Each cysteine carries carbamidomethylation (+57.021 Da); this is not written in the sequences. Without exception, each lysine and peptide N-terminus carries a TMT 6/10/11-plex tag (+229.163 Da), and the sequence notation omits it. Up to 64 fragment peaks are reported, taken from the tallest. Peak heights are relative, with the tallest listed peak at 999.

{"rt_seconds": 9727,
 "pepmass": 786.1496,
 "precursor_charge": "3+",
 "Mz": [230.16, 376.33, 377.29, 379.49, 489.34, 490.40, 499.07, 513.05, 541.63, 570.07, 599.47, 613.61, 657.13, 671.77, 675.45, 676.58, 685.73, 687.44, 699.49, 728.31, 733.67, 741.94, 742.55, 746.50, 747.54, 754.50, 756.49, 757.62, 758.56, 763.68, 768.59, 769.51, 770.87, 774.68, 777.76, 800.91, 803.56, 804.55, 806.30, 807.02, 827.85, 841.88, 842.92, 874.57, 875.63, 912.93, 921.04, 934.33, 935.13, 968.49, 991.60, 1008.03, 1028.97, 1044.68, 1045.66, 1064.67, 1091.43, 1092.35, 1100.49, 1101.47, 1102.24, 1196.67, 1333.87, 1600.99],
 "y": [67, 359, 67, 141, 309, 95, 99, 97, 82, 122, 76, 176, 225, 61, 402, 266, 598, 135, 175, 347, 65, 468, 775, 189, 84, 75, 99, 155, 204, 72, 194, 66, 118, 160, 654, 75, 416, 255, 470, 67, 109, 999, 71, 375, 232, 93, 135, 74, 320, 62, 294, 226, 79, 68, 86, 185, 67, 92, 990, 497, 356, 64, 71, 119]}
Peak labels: 376.33: y1, 489.34: y2, 675.45: y3, 746.50: y4, 803.56: y5, 874.57: y6, 1044.68: y8, 800.91: y15 2+, 1008.03: y17 2+, 757.62: b3, 379.49: b3 2+, 513.05: b6 2+, 541.63: b7 2+, 570.07: b8 2+, 613.61: b9 2+, 657.13: b10 2+, 685.73: b11 2+, 741.94: b12 2+, 777.76: b13 2+, 806.30: b14 2+, 841.88: b15 2+, 1064.67: b7-NH3, 768.59: b13-H2O 2+, 377.29: y1 13C, 490.40: y2 13C, 747.54: y4 13C, 804.55: y5 13C, 875.63: y6 13C
Peptide candidates:
#1 LGKPGLGGSSGLAGAWLK	99%
Mods: only the fixed ones
Formula: C100[13C]12H185N24[15N]3O27
Calculated monoisotopic mass: 2355.4247 Da
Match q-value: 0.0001
Source protein: Methylated-DNA--protein-cysteine methyltransferase (MGMT, P16455)
Observed mass: 2355.427 Da
Order taken from the database: G2-K3, P4-L6

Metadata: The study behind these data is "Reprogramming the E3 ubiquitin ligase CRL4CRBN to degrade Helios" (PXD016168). Sample species: Homo sapiens. The sample: run type: fraction series; strain: Jurkat; material: cells; health: T-cell acute lymphoblastic leukemia cell line; time: 4 hours; tmt channels: vehicle (DMSO) x3, ALV1 1 µM, ALV2 1 µM; fraction: 8. Proteolysis was carried out with trypsin. The instrument in this experiment was Orbitrap Fusion Lumos; ions were fragmented by CID. Fragment m/z values are accurate only to about 0.5.